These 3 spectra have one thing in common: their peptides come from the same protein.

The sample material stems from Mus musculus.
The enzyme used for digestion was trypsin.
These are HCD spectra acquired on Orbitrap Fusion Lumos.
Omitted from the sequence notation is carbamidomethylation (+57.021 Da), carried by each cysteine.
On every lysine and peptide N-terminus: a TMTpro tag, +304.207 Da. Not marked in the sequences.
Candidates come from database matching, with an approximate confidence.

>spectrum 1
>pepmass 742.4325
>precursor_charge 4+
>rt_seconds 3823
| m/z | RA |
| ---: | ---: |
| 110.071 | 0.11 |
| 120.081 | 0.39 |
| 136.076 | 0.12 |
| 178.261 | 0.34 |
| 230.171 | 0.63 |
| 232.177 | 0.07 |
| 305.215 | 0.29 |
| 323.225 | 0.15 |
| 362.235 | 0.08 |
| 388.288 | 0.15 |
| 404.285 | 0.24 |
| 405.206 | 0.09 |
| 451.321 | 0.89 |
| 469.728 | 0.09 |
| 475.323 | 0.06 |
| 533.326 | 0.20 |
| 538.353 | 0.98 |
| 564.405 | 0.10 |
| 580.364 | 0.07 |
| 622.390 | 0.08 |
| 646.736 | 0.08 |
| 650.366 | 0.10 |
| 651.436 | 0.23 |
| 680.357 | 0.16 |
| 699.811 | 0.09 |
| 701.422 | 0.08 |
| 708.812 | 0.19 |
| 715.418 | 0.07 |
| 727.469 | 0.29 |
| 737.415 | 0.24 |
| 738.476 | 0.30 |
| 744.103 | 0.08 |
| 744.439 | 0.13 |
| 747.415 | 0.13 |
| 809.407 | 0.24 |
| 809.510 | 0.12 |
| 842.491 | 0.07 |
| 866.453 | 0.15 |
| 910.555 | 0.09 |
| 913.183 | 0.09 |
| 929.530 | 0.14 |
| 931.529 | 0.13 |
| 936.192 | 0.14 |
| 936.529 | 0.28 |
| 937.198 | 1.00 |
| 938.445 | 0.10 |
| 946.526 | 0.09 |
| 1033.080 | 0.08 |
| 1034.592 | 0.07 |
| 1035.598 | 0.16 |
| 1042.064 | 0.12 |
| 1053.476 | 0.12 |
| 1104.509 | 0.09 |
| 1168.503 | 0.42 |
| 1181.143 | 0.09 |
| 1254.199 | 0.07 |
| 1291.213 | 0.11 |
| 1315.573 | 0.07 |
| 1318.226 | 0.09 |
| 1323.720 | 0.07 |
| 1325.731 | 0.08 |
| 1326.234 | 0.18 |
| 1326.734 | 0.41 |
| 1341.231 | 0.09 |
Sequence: GLFDEYGSKKSDYIK
Assignment confidence: high, 99%
Not ruled out: none
Peak assignments:
ion	m/z
y1	451.32
immonium F	120.08
cleaved tag	305.22
y3	727.47
b4	737.42
b5	866.45
y5	929.53
b12^3	747.42
y11^3+i	744.44
immonium Y	136.08
y2	564.41
b1	362.24
b3	622.39
y11^3	744.10
y9^3	646.74
y4	842.49
b2	475.32

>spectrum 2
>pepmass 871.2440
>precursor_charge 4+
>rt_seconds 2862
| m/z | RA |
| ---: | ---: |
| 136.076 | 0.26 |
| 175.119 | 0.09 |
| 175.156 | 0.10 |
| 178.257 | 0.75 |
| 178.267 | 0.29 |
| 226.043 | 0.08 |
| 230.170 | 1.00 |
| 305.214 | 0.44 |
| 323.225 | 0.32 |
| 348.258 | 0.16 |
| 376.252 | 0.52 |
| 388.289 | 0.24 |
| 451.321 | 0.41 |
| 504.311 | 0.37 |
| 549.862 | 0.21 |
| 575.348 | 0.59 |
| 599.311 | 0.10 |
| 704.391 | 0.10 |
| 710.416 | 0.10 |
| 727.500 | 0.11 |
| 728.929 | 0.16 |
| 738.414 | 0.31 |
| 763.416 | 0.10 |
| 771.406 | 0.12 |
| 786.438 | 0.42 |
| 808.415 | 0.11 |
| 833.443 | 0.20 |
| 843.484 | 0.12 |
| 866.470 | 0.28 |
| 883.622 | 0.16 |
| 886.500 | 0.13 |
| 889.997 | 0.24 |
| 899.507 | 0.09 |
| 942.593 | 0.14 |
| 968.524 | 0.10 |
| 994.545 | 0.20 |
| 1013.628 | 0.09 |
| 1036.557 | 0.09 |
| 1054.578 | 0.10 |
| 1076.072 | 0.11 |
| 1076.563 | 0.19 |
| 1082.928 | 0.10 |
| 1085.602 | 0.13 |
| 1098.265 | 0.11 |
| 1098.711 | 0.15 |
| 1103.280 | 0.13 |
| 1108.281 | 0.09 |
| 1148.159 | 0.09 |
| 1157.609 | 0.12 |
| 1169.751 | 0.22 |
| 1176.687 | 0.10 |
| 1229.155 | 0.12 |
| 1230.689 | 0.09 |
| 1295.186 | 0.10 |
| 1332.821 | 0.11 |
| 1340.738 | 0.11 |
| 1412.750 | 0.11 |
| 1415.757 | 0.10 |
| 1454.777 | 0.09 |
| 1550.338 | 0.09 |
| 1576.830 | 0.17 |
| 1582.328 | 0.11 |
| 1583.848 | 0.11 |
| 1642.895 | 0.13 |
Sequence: AQAYQTGKDISTNYYASQKK
Assignment confidence: high, 99%
Not ruled out: none
Peak assignments:
ion	m/z
b3	575.35
b1	376.25
cleaved tag	305.21
b9^2	786.44
y1	451.32
b2	504.31
b4	738.41
b5	866.47
immonium Y	136.08
y5	1169.75
y4^2	549.86
a1	348.26
b8^2	728.93
y2	883.62
y4	1098.71
b11^2	886.50
y6	1332.82
a4	710.42
y10^2	899.51

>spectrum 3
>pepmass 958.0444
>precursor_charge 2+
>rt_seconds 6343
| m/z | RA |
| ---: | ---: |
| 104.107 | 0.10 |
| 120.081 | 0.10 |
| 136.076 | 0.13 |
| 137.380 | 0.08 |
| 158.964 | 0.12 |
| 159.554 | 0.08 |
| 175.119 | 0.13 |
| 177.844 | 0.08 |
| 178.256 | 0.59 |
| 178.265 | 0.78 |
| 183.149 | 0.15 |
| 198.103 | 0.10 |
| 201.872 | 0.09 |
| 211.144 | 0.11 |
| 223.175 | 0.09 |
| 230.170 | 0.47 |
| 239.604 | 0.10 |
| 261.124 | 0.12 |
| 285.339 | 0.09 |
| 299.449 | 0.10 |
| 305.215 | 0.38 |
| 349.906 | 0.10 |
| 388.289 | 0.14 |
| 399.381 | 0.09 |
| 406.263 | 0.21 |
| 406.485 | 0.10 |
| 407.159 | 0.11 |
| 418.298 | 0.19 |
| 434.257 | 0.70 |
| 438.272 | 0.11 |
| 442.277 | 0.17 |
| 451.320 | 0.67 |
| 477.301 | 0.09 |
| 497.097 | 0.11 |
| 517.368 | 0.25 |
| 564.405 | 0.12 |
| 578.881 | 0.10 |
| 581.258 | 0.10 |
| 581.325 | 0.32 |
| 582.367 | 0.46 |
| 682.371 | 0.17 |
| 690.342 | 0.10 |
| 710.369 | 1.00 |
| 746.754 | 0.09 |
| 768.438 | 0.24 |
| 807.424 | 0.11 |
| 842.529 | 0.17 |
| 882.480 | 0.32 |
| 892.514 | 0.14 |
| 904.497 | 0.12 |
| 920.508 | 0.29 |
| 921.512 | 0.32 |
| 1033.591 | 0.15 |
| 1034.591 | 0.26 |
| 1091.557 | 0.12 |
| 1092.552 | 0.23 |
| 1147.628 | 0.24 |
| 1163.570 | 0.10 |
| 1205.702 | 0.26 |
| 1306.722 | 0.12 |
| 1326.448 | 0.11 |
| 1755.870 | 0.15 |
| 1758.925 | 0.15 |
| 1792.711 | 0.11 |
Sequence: EFEPLLNWMK
Assignment confidence: fairly high, 90%
Not ruled out: none
Peak assignments:
ion	m/z
b3	710.37
b1	434.26
y1	451.32
y2	582.37
cleaved tag	305.22
y4	882.48
b2	581.33
b5+i	921.51
b5	920.51
y7	1205.70
b7	1147.63
y3	768.44
a1	406.26
a3	682.37
b6	1033.59
a5	892.51
PLLN internal	438.27
b4	807.42
immonium F	120.08

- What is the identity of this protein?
  Endoplasmin (Hsp90b1, P08113).

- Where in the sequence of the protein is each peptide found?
  GLFDEYGSKKSDYIK (396-410), EFEPLLNWMK (614-623), AQAYQTGKDISTNYYASQKK (664-683).

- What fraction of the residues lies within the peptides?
  Sequence coverage: 45/802 residues, 6%.